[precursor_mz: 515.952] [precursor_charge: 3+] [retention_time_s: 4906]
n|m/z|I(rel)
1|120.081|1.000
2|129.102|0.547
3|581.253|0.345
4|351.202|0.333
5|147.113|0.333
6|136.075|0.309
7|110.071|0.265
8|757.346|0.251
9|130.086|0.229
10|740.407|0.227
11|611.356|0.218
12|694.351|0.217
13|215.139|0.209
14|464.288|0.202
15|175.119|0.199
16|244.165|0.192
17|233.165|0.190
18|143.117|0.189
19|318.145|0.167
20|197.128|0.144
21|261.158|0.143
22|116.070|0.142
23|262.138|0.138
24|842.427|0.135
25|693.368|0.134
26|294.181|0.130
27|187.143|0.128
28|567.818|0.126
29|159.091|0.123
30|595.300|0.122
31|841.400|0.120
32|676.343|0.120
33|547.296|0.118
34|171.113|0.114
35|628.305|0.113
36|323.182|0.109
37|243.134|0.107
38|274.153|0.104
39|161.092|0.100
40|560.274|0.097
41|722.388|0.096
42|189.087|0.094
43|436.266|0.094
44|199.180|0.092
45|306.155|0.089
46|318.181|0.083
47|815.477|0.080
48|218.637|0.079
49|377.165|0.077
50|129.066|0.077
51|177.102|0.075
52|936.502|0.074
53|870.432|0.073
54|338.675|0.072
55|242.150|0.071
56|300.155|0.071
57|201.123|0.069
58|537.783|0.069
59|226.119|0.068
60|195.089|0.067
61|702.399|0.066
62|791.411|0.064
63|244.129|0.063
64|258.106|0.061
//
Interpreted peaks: 147.113 is y1 +K, 294.181 is y2 +F, 351.202 is y3 +G, 464.288 is y4 +I, 611.356 is y5 +F, 323.182 is b3 +KGH, 436.266 is b4 +L, 218.637 is b4(2+), 693.368 is b6 +QE, 129.102 is y1-H2O, 130.086 is y1-NH3, 722.388 is y6-H2O, 306.155 is b3-NH3, 547.296 is b5-NH3, 274.153 is b5-NH3(2+), 676.343 is b6-NH3, 338.675 is b6-NH3(2+), 318.181 is internal FIG, 110.071 is imm H, 120.081 is imm F
Possible sequences:
#1 KGHLQELEFIGFK - 0.99
Chemical formula: C73H112N18O19 | Cleavages seen: 8 of 12 | From protein: Uncharacterized protein (MEDL_47423, A0A8S3TU63) | Taxon: Mytilus edulis

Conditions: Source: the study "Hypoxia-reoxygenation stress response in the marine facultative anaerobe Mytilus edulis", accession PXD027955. The sample originates from Mytilus edulis. Conditions of this sample: material: digestive gland mitochondria; extract: phosphoprotein enrichment; treatment: hypoxia-reoxygenation (10 min anoxia, 15 min reoxygenation). Digestion was done with trypsin. The spectra were recorded on Q Exactive.